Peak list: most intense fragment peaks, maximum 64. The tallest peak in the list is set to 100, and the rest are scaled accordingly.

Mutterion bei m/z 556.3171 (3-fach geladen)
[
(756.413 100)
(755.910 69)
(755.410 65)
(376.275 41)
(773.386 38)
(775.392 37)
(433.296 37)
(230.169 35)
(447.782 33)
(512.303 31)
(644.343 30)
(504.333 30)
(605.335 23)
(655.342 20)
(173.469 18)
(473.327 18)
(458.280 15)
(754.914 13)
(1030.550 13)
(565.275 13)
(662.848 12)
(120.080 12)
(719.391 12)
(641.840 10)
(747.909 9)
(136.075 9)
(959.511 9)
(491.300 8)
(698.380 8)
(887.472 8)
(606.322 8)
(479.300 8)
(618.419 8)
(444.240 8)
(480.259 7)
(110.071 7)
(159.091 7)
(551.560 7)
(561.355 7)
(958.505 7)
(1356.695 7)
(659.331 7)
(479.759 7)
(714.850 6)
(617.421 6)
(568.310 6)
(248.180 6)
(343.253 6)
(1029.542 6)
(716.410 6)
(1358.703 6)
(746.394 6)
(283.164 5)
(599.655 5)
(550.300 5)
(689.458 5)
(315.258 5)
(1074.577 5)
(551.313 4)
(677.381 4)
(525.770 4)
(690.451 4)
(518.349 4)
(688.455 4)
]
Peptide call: not identified

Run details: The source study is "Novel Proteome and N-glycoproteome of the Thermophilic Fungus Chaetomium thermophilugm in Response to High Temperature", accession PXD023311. Species: Thermochaetoides thermophila. The sample: strain: CGMCC 3.17990; material: mycelium; medium: CCM medium; time: 3 days growth; temperature: 30, 50 and 55 °C mixed in one TMT set; fraction: 17. Proteolysis was carried out with trypsin. The instrument in this experiment was Q Exactive Plus; ions were fragmented by HCD.